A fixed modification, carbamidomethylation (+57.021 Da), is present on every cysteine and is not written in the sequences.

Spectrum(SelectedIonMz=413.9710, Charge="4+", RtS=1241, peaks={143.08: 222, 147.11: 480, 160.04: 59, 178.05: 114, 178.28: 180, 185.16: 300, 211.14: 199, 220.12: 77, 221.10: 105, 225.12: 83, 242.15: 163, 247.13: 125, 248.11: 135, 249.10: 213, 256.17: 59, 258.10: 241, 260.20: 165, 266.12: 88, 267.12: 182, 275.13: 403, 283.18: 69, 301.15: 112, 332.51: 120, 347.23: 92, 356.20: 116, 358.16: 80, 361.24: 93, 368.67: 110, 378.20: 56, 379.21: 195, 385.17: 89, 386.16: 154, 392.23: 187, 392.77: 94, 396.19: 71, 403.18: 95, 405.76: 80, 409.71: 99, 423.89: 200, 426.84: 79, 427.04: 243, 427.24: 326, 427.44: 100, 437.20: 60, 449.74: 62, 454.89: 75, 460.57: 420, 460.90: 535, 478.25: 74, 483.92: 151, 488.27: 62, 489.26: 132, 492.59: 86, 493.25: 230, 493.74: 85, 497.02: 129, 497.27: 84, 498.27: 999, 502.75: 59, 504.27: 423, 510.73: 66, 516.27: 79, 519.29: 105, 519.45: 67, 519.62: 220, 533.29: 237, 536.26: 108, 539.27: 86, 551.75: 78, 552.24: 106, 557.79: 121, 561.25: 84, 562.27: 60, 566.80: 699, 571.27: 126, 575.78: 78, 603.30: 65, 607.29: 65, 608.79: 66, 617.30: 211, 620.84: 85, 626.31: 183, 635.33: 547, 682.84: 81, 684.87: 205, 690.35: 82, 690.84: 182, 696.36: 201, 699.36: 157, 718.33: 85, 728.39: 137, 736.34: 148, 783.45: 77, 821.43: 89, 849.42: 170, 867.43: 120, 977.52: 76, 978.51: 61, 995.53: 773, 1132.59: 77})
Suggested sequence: [Carbamyl]-VIQHHPDRHETLK, 75%; anything else, 25%
Observed mass: 1651.855 Da
Assignments: 143.08 b1, 147.11 y1, 220.12 b5+++, 256.17 b2, 260.20 y2, 332.51 y8+++, 361.24 y3, 378.20 b6++, 379.21 internal IQH, 392.23 y6++, 403.18 internal QHH, 409.71 p-NH3++++, 423.89 y10+++, 449.74 y7++, 489.26 y8-H2O++, 498.27 y8++, 504.27 y12+++, 516.27 internal IQHH, 557.79 y9-H2O++, 566.80 y9++, 635.33 y10++, 690.35 y11-H2O++, 690.84 y11-NH3++, 699.36 y11++, 736.34 internal PDRHET, 783.45 y6, 977.52 y8-H2O, 978.51 y8-NH3, 995.53 y8, 1132.59 y9

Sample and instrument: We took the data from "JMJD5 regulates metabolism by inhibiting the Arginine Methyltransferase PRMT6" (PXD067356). The study's record names Homo sapiens and Mus musculus. Recorded for this sample: genotype: JMJD5 catalytically dead mutant. Digested with trypsin. Instrument: Orbitrap Fusion Lumos; fragmentation: HCD.